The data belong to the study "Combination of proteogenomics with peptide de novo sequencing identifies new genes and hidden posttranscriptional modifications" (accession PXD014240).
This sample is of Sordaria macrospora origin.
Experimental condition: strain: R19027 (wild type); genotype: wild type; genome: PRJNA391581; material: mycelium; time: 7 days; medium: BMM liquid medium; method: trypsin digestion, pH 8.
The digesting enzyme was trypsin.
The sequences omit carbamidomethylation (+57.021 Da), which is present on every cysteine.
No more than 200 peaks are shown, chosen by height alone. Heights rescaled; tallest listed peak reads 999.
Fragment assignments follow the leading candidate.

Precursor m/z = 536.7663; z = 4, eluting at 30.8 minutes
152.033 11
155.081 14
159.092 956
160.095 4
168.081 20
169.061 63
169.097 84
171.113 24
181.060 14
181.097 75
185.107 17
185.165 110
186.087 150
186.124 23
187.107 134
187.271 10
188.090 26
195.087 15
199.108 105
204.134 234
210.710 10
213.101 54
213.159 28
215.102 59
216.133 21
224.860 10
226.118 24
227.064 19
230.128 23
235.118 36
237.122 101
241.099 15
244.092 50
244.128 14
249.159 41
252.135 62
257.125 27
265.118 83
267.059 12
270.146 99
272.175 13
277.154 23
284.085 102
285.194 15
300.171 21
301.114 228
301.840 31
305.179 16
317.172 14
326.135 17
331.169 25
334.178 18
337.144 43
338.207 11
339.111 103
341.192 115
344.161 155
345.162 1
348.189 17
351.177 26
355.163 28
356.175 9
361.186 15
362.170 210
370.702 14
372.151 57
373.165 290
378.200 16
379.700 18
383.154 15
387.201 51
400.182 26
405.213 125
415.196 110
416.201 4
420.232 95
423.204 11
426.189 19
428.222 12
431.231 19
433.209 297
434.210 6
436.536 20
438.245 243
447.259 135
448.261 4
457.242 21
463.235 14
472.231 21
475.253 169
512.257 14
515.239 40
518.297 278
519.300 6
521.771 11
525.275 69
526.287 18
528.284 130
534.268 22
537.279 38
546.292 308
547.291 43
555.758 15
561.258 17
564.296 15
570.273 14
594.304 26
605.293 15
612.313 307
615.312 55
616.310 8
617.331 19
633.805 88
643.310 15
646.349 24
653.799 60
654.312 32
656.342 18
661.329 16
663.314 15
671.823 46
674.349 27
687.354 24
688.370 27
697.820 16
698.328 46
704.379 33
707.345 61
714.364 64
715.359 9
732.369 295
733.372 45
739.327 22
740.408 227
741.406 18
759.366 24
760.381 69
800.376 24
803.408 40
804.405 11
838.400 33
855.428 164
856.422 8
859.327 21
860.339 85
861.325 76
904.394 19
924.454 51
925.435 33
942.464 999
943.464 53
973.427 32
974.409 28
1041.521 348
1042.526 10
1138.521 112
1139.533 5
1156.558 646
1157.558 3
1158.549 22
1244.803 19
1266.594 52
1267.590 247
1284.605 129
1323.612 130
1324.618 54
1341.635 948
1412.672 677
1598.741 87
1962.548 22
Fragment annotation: y9 942.464 | immonium W 159.092 | y13 1341.635 | y14 1412.672 | y11 1156.558 | y10 1041.521 | b5 546.292 | y6 612.313 | b4 433.209 | b6 732.369 | a5 518.297 | y12-NH3 1267.590 | y4 438.245 | y2 204.134 | internal GQD 301.114 | y7 740.408 | internal PTY 362.170 | internal PTYI 475.253 | y8 855.428 | internal PTY-H2O 344.161 | internal GQ 186.087 | y2-NH3 187.107 | b5-H2O 528.284 | y13-H2O 1323.612 | y12 1284.605 | a4 405.213 | y3 341.192 | b4-H2O 415.196 | internal PT 199.108 | internal TY-CO 237.122 | b3 270.146 | y4-H2O 420.232 | y12-H2O++ 633.805 | y15 1598.741 | b2 169.097 | internal TY 265.118 | internal PT-H2O 181.097 | y5 525.275 | b6-H2O 714.364 | b3-H2O 252.135 | internal DV 215.102 | internal AGQD 372.151 | y13-H2O 13C 1324.618 | y9 13C 943.464 | y12-H2O 1266.594 | y9-H2O 924.454 | internal QD 244.092 | y14-NH3++ 698.328 | b6 13C 733.372 | b5 13C 547.291 | internal YI-CO 249.159 | b7 803.408 | internal PH 235.118 | a6 704.379 | y9-NH3 925.435 | y8-NH3 838.400 | internal AGQ 257.125 | internal GQDV 400.182 | y6-H2O 594.304 | internal PT-CO 171.113 | y2-H2O 186.124 | internal YI 277.154 | internal YIWA 534.268 | internal IW 300.171 | internal KS 216.133 | y7 13C 741.406 | internal TYI 378.200 | internal PTYIW 661.329 | internal HG 195.087 | internal DK 244.128 | y10-H2O++ 512.257 | internal YIW 463.235 | y11-NH3++ 570.273 | y7++ 370.702 | internal IW-CO 272.175 | y8++ 428.222 | b7 13C 804.405 | y10 13C 1042.526 | a5 13C 519.300 | b4 13C 434.210 | b4-H2O 13C 416.201 | immonium W 13C 160.095 | y11 13C 1157.558 | internal PTY-H2O 13C 345.162
Possible identities:
* APTYIWAGQDVSDKSSPHGK (99%)
Mods: none
Matched intensity: 80%
Bond coverage: 17 of 19
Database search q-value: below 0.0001